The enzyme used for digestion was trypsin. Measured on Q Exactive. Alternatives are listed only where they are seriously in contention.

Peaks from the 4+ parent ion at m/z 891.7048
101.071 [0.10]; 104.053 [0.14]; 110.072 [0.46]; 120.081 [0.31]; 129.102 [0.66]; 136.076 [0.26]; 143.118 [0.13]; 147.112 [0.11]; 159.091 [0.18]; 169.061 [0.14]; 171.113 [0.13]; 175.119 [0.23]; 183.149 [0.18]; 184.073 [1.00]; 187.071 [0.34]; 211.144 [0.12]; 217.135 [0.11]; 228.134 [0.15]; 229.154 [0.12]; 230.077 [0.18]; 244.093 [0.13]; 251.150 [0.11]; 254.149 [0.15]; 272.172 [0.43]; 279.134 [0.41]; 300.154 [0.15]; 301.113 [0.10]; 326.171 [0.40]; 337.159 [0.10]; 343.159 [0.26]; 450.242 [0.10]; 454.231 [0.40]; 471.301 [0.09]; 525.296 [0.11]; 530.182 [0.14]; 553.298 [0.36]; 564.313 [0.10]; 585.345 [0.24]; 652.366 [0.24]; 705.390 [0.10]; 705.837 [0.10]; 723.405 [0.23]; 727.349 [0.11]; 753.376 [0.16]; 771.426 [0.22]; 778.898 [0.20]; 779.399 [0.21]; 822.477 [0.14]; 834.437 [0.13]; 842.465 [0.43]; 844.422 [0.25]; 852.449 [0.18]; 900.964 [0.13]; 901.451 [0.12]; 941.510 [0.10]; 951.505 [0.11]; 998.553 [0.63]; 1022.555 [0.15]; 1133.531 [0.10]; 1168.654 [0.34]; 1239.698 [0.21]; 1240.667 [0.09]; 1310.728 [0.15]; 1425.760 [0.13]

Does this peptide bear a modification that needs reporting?
No, none.

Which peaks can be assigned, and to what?
y1+ +R (175.119); y2+ +P (272.172); y4+ +AK (471.301); y5+ +N (585.345); y6+ +W (771.426); y7+ +A (842.465); y9+ +GV (998.553); y11+ +GL (1168.654); y12+ +A (1239.698); y13+ +A (1310.728); y14+ +D (1425.760); y15++ +M (778.898); y16++ +M (844.422); y17++ +L (900.964); b2+ +EG (187.071); b3+ +I (300.154); b7+ (753.376); b8+ +V (852.449); b9+ +V (951.505); b10+ +A (1022.555); b2-H2O+ (169.061); b8-H2O+ (834.437); internal AVG (228.134); internal GDG (230.077); internal DGA (244.093); internal AND (301.113); internal PLD (326.171); internal DQV (343.159); internal PLDQ (454.231); internal PLDQV (553.298); internal PLDQVV (652.366); imm Q (101.071); imm M (104.053); imm W (159.091); y15++ M+1 (779.399)

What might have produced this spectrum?
  EGIPLDQVVAVGDGANDLLMMDAAGLGVAWNAKPR (0.99)

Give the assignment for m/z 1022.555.
You are looking at b10+ at m/z 1022.555, which corresponds to the first 10 residues (EGIPLDQVVA), charge 1+.

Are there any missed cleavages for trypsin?
Missed sites: 0.

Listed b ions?
b2, b3, b7, b8, b9 and b10.

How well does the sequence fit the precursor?
Theoretical m/z 891.7051; mass error -0.3 ppm.